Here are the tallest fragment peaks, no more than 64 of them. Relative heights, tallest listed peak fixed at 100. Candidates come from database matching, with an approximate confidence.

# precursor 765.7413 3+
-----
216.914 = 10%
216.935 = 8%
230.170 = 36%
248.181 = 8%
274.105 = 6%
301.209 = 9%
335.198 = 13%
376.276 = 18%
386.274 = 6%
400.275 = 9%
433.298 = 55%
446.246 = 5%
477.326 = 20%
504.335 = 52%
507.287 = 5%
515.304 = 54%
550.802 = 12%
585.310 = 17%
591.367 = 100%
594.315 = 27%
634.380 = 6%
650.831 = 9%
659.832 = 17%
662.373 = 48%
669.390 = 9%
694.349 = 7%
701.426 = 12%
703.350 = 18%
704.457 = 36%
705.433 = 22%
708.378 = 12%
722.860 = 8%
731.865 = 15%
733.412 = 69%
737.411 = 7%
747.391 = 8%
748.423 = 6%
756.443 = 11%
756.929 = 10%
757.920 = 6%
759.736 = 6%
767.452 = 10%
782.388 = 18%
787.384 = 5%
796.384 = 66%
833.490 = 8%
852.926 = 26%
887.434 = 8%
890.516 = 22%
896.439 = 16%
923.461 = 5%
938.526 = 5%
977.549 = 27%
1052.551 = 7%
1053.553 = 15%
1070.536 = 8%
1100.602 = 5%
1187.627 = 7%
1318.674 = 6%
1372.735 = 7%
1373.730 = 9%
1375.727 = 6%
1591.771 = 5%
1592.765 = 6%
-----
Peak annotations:
230.170 whole tag
274.105 internal SGE
335.198 b4(2+)
376.276 y1
386.274 b1
433.298 y2
504.335 y3
507.287 b8(2+)
550.802 b9(2+)
585.310 b10-H2O(2+)
591.367 y4
594.315 b10(2+)
650.831 b11-H2O(2+)
659.832 b11(2+)
669.390 b4
694.349 b12-H2O(2+)
703.350 b12(2+)
704.457 y5
722.860 b13-H2O(2+)
731.865 b13(2+)
759.736 prec-H2O(3+)
787.384 b14-H2O(2+)
796.384 b14(2+)
833.490 y6
852.926 b15(2+)
887.434 b16-H2O(2+)
890.516 y7
896.439 b16(2+)
923.461 b17-NH3(2+)
977.549 y8
1100.602 b9
1187.627 b10
1318.674 b11
1591.771 b14
1592.765 b14 iso1
Best match: (tmt)-RPADVSSASSMSGELSAGK(tmt) [secure, 99%]
PTMs: a TMT 6/10/11-plex tag on the N-terminus and a TMT 6/10/11-plex tag on K19; Calculated mass: 2294.1942 Da; Mass error: +3.4 ppm; Cleavages seen: 13 of 18; Source protein: Ubiquitin carboxyl-terminal hydrolase 8 (Usp8, D3ZN39); Location: 575-593; Protein's organism: Rattus norvegicus; Order not shown by the fragments: P2-D4, V5-A8

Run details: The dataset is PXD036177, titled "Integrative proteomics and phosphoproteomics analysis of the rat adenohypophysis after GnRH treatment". Source organism: Rattus norvegicus. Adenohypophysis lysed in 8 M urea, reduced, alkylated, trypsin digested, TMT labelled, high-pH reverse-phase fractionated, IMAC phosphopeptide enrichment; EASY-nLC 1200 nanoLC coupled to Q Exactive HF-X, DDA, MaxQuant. Experimental condition: material: adenohypophysis; multiplexed conditions: negative control and GnRH (gonadorelin) treated. Proteolysis: trypsin. Fragmentation mode: HCD.